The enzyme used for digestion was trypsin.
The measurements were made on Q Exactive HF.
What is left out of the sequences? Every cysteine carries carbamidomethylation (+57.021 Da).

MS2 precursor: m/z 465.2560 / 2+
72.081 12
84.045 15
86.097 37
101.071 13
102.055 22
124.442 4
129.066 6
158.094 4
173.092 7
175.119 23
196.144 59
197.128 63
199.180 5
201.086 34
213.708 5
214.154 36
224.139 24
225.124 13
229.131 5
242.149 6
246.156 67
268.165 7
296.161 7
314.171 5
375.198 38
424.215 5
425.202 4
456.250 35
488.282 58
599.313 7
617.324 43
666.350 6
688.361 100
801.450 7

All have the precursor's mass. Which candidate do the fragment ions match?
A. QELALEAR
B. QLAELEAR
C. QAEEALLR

B, which is QLAELEAR. Count of matched b and y ions: 5 for A, 8 for B and 2 for C.

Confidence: confident, 99%
Ions assigned:
84.045 immonium E-H2O
86.097 immonium L/I
101.071 a1
102.055 immonium E
158.094 y1-NH3
173.092 int. AE-CO
175.119 y1
201.086 int. AE
214.154 a2
224.139 b2-H2O
225.124 b2-NH3
229.131 y2-NH3
242.149 b2
246.156 y2
296.161 b3-NH3
314.171 int. LAE
375.198 y3
424.215 b4-H2O
425.202 b4-NH3
456.250 prec-H2O²⁺
488.282 y4
599.313 y5-H2O
617.324 y5
666.350 b6-H2O
688.361 y6
801.450 y7